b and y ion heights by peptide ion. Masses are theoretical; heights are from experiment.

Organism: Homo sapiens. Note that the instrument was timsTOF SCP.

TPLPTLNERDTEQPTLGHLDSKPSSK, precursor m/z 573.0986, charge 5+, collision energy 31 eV
312.192 19 b3
317.182 47 y6++
321.177 27 y3
409.245 30 b4
418.230 100 y4
499.767 55 y9++
510.292 17 b5
528.278 31 y10++
546.325 28 y5
569.299 30 b10++
584.820 59 y11++
619.822 46 b11++
633.357 34 y6
635.344 46 y12++
683.870 46 y13++
684.344 40 b12++
748.373 44 b13++
748.384 17 y7
812.420 20 y15++
847.423 22 b15++
861.468 15 y8
998.508 31 y18++
998.527 17 y9
1055.548 28 y10
1057.547 15 b19++

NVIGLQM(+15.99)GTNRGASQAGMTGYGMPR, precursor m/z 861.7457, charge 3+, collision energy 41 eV
214.119 41 b2
327.203 52 b3
384.224 70 b4
460.234 36 y4
497.308 36 b5
623.297 76 y5
628.282 61 y12++
663.800 5 y13++
664.841 53 b13++
680.318 82 y6
708.357 71 b14++
772.386 47 b15++
772.402 49 b7
781.366 40 y7
807.904 42 b16++
906.417 41 y18++
912.407 20 y8
930.471 13 b9
969.428 33 y9
979.935 25 y19++
1040.465 17 y10
1043.964 23 y20++
1100.506 20 y21++
1129.017 100 y22++
1185.559 43 y23++

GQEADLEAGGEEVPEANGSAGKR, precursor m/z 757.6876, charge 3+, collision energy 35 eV
315.130 83 b3
360.235 66 y3
386.167 56 b4
493.754 69 y10++
501.194 42 b5
518.305 41 y5
575.326 26 y6
614.278 68 b6
689.369 40 y7
700.842 61 y14++
729.353 53 y15++
743.321 66 b7
760.406 55 y8
764.871 100 y16++
814.358 49 b8
829.392 97 y17++
885.935 49 y18++
889.449 49 y9
928.401 32 b10
943.448 53 y19++
978.966 20 y20++
986.501 58 y10
1043.488 70 y21++
1085.570 22 y11
1186.486 34 b12